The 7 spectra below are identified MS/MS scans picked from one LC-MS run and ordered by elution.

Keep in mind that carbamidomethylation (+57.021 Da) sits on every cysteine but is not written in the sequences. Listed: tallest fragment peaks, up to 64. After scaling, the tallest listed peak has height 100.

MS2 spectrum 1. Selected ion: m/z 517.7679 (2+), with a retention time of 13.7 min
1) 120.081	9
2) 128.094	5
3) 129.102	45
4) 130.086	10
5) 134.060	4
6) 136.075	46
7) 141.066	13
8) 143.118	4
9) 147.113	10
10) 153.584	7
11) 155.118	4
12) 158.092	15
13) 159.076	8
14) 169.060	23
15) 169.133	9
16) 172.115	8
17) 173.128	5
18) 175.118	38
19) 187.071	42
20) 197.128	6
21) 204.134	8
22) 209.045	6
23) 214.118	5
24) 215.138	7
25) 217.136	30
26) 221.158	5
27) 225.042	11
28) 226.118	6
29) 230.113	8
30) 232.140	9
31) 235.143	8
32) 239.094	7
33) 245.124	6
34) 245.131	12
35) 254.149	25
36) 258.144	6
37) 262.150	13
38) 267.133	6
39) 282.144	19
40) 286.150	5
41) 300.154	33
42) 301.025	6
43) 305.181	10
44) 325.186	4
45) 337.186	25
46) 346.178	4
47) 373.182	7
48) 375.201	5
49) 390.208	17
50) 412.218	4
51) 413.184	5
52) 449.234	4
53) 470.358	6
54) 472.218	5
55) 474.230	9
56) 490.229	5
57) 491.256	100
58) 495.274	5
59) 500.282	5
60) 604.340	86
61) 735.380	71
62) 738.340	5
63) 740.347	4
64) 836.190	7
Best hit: EGIMITQSR, 99%
Explained intensity: 59%
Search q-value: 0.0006
Fragment matches: 175.118 -> y1, 262.150 -> y2, 390.208 -> y3, 491.256 -> y4, 604.340 -> y5, 735.380 -> y6, 187.071 -> b2, 300.154 -> b3, 158.092 -> y1-NH3, 245.124 -> y2-NH3, 373.182 -> y3-NH3, 474.230 -> y4-NH3, 169.060 -> b2-H2O, 282.144 -> b3-H2O, 413.184 -> b4-H2O, 159.076 -> a2, 197.128 -> internal IT-H2O, 215.138 -> internal IT, 217.136 -> internal IM-CO, 230.113 -> internal TQ, 245.131 -> internal IM, 346.178 -> internal MIT

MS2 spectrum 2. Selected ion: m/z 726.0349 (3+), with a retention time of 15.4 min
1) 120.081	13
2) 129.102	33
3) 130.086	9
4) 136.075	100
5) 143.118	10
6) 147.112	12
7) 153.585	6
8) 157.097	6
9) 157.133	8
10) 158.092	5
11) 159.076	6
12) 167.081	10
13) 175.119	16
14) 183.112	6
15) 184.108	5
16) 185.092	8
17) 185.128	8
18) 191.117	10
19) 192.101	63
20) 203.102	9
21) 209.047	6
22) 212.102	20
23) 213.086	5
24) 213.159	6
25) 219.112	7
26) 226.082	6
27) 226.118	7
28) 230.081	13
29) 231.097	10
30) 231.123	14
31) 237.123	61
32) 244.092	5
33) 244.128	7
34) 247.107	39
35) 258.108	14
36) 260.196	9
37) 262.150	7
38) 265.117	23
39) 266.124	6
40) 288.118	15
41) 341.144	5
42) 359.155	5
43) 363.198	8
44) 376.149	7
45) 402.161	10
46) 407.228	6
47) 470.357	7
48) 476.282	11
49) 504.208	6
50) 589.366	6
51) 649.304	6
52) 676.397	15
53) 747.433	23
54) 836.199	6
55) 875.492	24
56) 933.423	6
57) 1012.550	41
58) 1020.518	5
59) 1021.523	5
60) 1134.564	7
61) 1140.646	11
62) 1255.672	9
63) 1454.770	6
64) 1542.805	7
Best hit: YTEGALSAQDKHQASLLTSR, 99%
Explained intensity: 61%
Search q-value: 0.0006
Fragment matches: 175.119 -> y1, 262.150 -> y2, 363.198 -> y3, 476.282 -> y4, 589.366 -> y5, 676.397 -> y6, 747.433 -> y7, 875.492 -> y8, 1012.550 -> y9, 1140.646 -> y10, 1255.672 -> y11, 1454.770 -> y13, 265.117 -> b2, 158.092 -> y1-NH3, 247.107 -> b2-H2O, 376.149 -> b3-H2O, 504.208 -> b5-H2O, 237.123 -> a2, 157.133 -> internal AL-CO, 159.076 -> internal SA, 185.128 -> internal AL, 203.102 -> internal TE-CO, 213.086 -> internal TE-H2O, 231.097 -> internal TE, 244.092 -> internal QD, 244.128 -> internal DK, 258.108 -> internal EGA, 266.124 -> internal HQ, 288.118 -> internal TEG, 359.155 -> internal TEGA, 402.161 -> internal SAQD, 136.075 -> immonium Y

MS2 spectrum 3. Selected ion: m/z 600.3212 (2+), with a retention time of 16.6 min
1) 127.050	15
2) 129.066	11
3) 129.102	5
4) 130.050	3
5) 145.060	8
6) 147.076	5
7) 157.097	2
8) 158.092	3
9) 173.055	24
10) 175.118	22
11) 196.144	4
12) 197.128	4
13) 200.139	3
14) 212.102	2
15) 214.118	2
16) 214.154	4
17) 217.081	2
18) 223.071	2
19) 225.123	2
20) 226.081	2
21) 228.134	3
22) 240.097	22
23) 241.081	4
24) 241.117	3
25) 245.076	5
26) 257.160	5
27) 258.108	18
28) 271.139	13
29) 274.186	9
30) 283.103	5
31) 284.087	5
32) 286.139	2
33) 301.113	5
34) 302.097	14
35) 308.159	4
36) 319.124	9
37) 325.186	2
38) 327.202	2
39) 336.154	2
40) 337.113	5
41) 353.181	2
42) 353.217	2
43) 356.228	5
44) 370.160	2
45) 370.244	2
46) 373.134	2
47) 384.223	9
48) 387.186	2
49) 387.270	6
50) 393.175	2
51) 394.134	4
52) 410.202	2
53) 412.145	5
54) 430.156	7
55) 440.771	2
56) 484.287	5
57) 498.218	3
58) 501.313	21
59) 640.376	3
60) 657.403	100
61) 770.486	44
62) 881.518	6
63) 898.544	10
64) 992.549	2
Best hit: GDEQIGVNIVR, 99%
Explained intensity: 76%
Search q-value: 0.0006
Fragment matches: 175.118 -> y1, 274.186 -> y2, 387.270 -> y3, 501.313 -> y4, 657.403 -> y6, 770.486 -> y7, 898.544 -> y8, 173.055 -> b2, 302.097 -> b3, 430.156 -> b4, 158.092 -> y1-NH3, 257.160 -> y2-NH3, 370.244 -> y3-NH3, 484.287 -> y4-NH3, 640.376 -> y6-NH3, 881.518 -> y8-NH3, 284.087 -> b3-H2O, 412.145 -> b4-H2O, 145.060 -> a2, 129.102 -> internal GV-CO, 157.097 -> internal GV, 200.139 -> internal NI-CO, 214.118 -> internal VN, 217.081 -> internal DE-CO, 228.134 -> internal NI, 240.097 -> internal EQ-H2O, 245.076 -> internal DE, 258.108 -> internal EQ, 271.139 -> internal GVN, 327.202 -> internal VNI, 373.134 -> internal DEQ, 384.223 -> internal IGVN

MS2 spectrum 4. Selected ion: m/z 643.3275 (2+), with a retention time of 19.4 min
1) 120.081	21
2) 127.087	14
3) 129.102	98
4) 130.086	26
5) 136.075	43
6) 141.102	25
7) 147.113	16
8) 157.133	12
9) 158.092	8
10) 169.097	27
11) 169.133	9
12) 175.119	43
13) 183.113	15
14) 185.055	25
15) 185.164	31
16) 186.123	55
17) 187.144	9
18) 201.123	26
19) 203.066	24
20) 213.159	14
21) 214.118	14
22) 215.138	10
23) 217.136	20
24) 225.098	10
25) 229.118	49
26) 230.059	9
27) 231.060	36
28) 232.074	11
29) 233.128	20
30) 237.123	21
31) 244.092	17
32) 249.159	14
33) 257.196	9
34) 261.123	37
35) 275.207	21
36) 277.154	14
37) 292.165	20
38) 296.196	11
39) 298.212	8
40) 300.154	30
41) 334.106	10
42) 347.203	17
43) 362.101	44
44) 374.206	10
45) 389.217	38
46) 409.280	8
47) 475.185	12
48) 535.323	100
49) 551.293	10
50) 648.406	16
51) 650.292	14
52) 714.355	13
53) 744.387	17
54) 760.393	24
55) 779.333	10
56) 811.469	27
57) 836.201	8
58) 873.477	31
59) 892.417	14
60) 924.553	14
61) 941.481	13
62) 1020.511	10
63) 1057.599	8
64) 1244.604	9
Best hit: DDMLYLPYKK, 99%
Explained intensity: 39%
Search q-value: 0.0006
Fragment matches: 147.113 -> y1, 275.207 -> y2, 535.323 -> y4, 648.406 -> y5, 811.469 -> y6, 924.553 -> y7, 231.060 -> b2, 362.101 -> b3, 475.185 -> b4, 129.102 -> y1-H2O, 130.086 -> y1-NH3, 257.196 -> y2-H2O, 203.066 -> a2, 334.106 -> a3, 374.206 -> internal YLP, 389.217 -> internal PYK, 136.075 -> immonium Y

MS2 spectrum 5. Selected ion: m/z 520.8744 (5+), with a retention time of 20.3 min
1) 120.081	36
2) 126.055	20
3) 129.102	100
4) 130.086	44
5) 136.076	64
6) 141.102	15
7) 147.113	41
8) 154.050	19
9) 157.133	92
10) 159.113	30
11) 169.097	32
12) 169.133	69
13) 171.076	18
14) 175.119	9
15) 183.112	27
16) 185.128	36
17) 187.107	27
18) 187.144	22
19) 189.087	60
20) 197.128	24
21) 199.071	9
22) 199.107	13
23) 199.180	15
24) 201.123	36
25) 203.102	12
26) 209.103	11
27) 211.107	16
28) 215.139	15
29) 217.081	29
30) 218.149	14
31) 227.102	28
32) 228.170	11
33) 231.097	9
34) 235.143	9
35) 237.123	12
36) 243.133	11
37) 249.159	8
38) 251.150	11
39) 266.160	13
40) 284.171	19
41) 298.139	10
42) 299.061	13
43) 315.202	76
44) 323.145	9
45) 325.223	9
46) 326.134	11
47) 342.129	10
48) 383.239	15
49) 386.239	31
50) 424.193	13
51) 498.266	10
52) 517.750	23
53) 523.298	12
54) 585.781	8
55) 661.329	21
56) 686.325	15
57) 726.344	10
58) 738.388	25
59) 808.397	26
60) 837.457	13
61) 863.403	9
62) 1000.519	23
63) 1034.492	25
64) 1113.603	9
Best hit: VSEPVKTEFGYHLIYVTNHAPAK, 90%
Explained intensity: 43%
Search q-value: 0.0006
Fragment matches: 147.113 -> y1, 218.149 -> y2, 315.202 -> y3, 386.239 -> y4, 523.298 -> y5, 738.388 -> y7, 837.457 -> y8, 1000.519 -> y9, 1113.603 -> y10, 187.107 -> b2, 129.102 -> y1-H2O, 130.086 -> y1-NH3, 201.123 -> y2-NH3, 169.097 -> b2-H2O, 298.139 -> b3-H2O, 159.113 -> a2, 323.145 -> internal NHA, 325.223 -> internal PVK, 424.193 -> internal TNHA, 120.081 -> immonium F, 136.076 -> immonium Y

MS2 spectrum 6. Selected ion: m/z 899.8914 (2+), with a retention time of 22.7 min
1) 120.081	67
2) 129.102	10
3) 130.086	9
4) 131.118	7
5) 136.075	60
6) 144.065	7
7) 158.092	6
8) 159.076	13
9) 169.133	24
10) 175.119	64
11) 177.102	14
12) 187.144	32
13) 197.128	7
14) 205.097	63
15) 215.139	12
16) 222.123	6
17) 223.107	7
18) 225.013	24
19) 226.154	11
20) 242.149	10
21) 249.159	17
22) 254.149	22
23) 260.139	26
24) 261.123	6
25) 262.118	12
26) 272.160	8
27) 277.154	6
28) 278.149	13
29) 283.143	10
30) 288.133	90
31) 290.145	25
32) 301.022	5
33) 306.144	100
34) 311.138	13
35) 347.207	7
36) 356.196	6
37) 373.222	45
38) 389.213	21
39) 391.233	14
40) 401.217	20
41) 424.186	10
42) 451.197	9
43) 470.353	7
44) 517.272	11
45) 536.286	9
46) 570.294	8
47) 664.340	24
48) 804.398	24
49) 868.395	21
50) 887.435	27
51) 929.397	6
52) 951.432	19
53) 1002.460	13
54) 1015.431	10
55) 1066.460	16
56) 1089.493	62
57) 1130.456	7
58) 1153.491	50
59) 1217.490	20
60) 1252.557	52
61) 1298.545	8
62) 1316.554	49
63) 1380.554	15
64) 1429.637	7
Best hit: FGTIYSDM(ox)GM(ox)FQVDR, 99%
Explained intensity: 67%
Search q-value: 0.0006
Fragment matches: 175.119 -> y1, 290.145 -> y2, 389.213 -> y3, 517.272 -> y4, 664.340 -> y5, 868.395 -> y7, 1015.431 -> y8, 1130.456 -> y9, 1217.490 -> y10, 1380.554 -> y11, 205.097 -> b2, 306.144 -> b3, 158.092 -> y1-NH3, 804.398 -> y7-CH4SO, 951.432 -> y8-CH4SO, 1066.460 -> y9-CH4SO, 1153.491 -> y10-CH4SO, 1316.554 -> y11-CH4SO, 1429.637 -> y12-CH4SO, 288.133 -> b3-H2O, 401.217 -> b4-H2O, 177.102 -> a2, 278.149 -> a3, 159.076 -> internal GT, 187.144 -> internal TI-CO, 197.128 -> internal TI-H2O, 215.139 -> internal TI, 249.159 -> internal IY-CO, 254.149 -> internal GTI-H2O, 272.160 -> internal GTI, 277.154 -> internal IY, 120.081 -> immonium F, 136.075 -> immonium Y

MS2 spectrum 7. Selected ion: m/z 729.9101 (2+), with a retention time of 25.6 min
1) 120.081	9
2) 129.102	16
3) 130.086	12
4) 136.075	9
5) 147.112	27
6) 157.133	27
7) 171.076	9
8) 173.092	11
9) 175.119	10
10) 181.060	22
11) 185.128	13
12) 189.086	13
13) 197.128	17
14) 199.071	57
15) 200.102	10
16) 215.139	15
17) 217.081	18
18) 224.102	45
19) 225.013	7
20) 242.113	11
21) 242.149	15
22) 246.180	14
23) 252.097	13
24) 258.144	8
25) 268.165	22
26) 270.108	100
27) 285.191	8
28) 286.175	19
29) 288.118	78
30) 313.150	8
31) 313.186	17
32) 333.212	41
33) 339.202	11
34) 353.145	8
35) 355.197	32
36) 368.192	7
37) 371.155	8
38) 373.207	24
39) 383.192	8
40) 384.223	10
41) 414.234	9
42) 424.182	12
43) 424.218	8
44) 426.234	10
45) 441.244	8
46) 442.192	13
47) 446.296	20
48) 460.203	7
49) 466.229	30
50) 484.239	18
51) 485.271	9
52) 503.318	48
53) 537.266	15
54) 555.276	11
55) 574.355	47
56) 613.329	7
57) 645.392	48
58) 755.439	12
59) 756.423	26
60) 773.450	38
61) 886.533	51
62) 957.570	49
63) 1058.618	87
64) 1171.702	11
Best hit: ESAITALQAAGLSVK, 99%
Explained intensity: 76%
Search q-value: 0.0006
Fragment matches: 147.112 -> y1, 246.180 -> y2, 333.212 -> y3, 446.296 -> y4, 503.318 -> y5, 574.355 -> y6, 645.392 -> y7, 773.450 -> y8, 886.533 -> y9, 957.570 -> y10, 1058.618 -> y11, 1171.702 -> y12, 217.081 -> b2, 288.118 -> b3, 129.102 -> y1-H2O, 130.086 -> y1-NH3, 755.439 -> y8-H2O, 756.423 -> y8-NH3, 199.071 -> b2-H2O, 270.108 -> b3-H2O, 383.192 -> b4-H2O, 484.239 -> b5-H2O, 555.276 -> b6-H2O, 189.086 -> a2, 157.133 -> internal AI-CO, 173.092 -> internal TA, 185.128 -> internal AI, 197.128 -> internal IT-H2O, 200.102 -> internal QA, 215.139 -> internal IT, 242.149 -> internal LQ, 258.144 -> internal GLS, 268.165 -> internal AIT-H2O, 286.175 -> internal AIT, 313.186 -> internal ALQ, 373.207 -> internal SAIT, 384.223 -> internal ALQA, 414.234 -> internal TALQ

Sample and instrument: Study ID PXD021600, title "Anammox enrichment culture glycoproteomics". The study's record names Candidatus Kuenenia stuttgartensis and Candidatus Brocadia sapporoensis. Bead-beating lysis, TCA precipitation, reduction/alkylation, trypsin digestion, HLB desalting, optional ZIC glycopeptide enrichment or in-gel digestion; nanoLC C18 on Q Exactive Plus, DDA top10 (MS2 17K or 140K resolution). Experimental condition: material: enrichment culture biomass. Enzymatic digestion was performed using trypsin. Which fragmentation method? HCD.